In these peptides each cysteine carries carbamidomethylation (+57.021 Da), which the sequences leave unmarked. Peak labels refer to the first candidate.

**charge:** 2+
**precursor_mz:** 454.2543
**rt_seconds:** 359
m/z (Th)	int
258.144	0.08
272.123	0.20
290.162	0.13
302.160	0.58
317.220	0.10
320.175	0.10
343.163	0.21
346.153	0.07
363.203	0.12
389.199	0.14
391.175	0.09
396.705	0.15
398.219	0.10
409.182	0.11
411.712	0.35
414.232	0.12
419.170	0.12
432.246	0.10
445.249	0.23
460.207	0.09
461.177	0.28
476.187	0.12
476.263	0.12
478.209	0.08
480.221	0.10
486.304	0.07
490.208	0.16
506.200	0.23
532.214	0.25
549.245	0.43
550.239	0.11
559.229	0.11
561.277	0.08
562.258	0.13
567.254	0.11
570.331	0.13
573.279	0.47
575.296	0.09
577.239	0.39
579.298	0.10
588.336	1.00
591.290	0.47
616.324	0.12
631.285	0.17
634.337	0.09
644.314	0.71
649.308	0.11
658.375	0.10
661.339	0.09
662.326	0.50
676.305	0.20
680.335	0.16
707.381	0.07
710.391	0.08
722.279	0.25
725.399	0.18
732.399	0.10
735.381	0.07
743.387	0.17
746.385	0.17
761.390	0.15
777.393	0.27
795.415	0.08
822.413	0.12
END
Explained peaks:
317.220  y3 +AVK
432.246  y4 +D
588.336  y6 +GV
725.399  y7 +H
363.203  y7^2
320.175  b3 +IS(-18.01)H
476.263  b5 +GV
591.290  b6 +D
662.326  b7 +A
761.390  b8 +V
414.232  y4-H2O
570.331  y6-H2O
707.381  y7-H2O
777.393  y8-NH3
389.199  y8-NH3^2
302.160  b3-H2O
573.279  b6-H2O
644.314  b7-H2O
743.387  b8-H2O
634.337  a7
445.249  p-H2O^2
272.123  internal GVD
343.163  internal GVDA
409.182  internal HGVD
Putative peptide: IS(-18.01)HGVDAVK
Confidence in the match: 90%
Modified residues: dehydration on S2; Elemental formula: C40H66N12O12; Calculated monoisotopic mass: 906.4923 Da; Intensity explained: 52%; Backbone bonds with an ion: 6 of 8; Source protein: Uncharacterized protein (EDS130_LOCUS9832, A0A814W8G8)

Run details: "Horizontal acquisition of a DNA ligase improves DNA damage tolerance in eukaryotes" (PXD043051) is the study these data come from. This sample is of Adineta vaga origin. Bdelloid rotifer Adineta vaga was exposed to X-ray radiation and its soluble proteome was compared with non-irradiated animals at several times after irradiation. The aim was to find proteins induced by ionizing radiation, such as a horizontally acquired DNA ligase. Sample details: material: whole animal soluble protein extract. enzyme=trypsin. What were the spectra measured on? timsTOF Pro.